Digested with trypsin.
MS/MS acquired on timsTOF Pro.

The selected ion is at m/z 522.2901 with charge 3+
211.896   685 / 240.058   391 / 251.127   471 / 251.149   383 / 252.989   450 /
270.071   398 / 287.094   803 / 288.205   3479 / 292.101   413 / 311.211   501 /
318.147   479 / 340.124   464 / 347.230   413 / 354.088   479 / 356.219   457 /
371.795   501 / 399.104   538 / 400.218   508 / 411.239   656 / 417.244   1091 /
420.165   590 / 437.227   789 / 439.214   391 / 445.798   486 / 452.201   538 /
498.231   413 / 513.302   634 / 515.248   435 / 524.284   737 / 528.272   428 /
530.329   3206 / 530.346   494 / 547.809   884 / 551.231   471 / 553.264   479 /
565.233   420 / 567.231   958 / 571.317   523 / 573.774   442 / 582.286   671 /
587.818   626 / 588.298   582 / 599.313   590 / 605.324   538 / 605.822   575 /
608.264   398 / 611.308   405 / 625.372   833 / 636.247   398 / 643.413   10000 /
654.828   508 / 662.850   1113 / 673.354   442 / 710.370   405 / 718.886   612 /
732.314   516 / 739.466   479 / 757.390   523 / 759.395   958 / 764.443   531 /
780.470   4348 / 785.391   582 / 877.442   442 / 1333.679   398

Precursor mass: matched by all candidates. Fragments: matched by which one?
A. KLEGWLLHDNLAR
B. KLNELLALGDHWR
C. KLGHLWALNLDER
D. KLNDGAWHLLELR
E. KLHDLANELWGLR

The peptide is KLNDGAWHLLELR (D).

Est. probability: 99%
Identified fragments: 251.149 internal HL; 288.205 y2; 356.219 internal LLE; 400.218 y3-NH3; 417.244 y3; 437.227 internal WHL; 452.201 internal GAWH; 513.302 y4-NH3; 528.272 b5; 530.329 y4; 547.809 y9++; 571.317 a6; 582.286 b6-NH3; 599.313 b6; 605.324 y10++; 605.822 y10++ iso1; 643.413 y5; 710.370 y12-NH3++; 718.886 y12++; 780.470 y6; 785.391 b7